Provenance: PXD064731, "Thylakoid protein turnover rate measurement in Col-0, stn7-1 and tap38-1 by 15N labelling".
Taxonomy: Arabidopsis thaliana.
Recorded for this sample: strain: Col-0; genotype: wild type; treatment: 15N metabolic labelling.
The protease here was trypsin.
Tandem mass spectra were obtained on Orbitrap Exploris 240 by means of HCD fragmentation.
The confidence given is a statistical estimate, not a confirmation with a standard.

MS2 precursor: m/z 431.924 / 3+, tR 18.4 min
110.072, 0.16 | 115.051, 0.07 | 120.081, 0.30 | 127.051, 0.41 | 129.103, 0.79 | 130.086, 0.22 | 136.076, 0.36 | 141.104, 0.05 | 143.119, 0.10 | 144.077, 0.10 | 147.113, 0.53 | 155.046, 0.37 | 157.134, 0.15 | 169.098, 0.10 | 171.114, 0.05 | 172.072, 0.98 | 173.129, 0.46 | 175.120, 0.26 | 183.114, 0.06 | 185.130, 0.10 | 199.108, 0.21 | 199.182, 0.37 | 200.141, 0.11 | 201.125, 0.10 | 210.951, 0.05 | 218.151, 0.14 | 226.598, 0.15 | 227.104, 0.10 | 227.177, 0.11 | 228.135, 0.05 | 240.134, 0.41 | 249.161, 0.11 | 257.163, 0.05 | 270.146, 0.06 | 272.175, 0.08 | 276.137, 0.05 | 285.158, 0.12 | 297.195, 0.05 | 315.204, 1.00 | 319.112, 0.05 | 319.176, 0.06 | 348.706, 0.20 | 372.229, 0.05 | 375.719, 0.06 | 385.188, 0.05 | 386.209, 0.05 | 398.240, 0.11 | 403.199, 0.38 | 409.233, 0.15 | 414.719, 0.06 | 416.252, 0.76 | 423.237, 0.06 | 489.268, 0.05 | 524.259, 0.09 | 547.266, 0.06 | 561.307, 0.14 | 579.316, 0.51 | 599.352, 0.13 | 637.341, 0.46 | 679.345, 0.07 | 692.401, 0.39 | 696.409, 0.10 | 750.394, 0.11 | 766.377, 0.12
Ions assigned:
129.103 y1-H2O
130.086 y1-NH3
147.113 y1
183.114 b2-NH3
200.141 b2
249.161 b5^2
297.195 b3
348.706 y6^2
599.352 y5
696.409 y6
Proposed peptides:
1. KAPVTTPPLQNK (fairly high, 90%)
Mods: none | Elemental formula: C58H100N16O17 | Theoretical neutral mass: 1292.7452 Da | Matched intensity: 17% | Source protein: AT5g04600/T32M21_200 (T32M21_200, Q9LZ65) | Residues: 47-58 | Observed mass: 1292.750 Da | Order not fixed by the main ion series: K1-A2, V4-T5, P8-N11